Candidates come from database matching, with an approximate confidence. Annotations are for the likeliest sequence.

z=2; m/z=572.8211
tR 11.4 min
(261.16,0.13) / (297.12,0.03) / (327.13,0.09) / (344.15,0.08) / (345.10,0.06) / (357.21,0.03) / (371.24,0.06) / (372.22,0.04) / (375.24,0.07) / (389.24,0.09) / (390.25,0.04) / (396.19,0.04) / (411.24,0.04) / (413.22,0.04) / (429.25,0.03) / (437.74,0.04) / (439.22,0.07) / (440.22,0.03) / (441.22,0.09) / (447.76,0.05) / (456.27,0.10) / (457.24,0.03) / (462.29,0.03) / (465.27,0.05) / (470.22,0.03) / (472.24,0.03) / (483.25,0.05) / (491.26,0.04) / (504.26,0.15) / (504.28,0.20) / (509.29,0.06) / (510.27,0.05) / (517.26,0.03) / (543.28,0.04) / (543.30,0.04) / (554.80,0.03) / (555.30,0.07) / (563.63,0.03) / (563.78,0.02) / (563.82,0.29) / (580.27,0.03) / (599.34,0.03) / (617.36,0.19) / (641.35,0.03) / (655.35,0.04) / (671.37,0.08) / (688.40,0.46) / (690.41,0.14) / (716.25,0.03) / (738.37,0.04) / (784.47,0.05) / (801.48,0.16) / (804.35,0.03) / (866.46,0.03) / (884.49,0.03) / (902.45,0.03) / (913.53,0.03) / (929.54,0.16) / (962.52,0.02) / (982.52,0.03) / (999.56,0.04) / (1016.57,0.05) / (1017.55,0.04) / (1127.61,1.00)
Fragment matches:
y2	261.16
b3-NH3	327.13
b3	344.15
int LDK	357.21
y3-NH3	372.22
y3	389.24
a4	429.25
b4-H2O	439.22
b4-NH3	440.22
y8-H2O++	456.27
b4	457.24
y8++	465.27
b9-NH3++	491.26
y4	504.28
b5-H2O	510.27
p-H2O++	563.82
y5	617.36
y6-NH3	671.37
y6	688.40
b7-H2O	738.37
y7	801.48
b8	884.49
y8	929.54
y9-NH3	999.56
y9	1016.57
Candidates: {"QSQLALDKNK": 0.99}
Modified residues: none
Precursor error: +2.5 ppm
Cleavages seen: 8 of 9
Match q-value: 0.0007
Source protein: Outer membrane protein TolC (SAMN05444388_104238, A0A1M5MND3)
Position in protein: 314-323
Cleavage: one end was not made by the enzyme

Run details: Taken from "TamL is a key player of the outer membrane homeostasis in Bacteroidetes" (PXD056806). The sample is from Flavobacterium johnsoniae. Conditions of this sample: medium: CYE medium. The sample was digested using trypsin. Spectra from timsTOF Pro.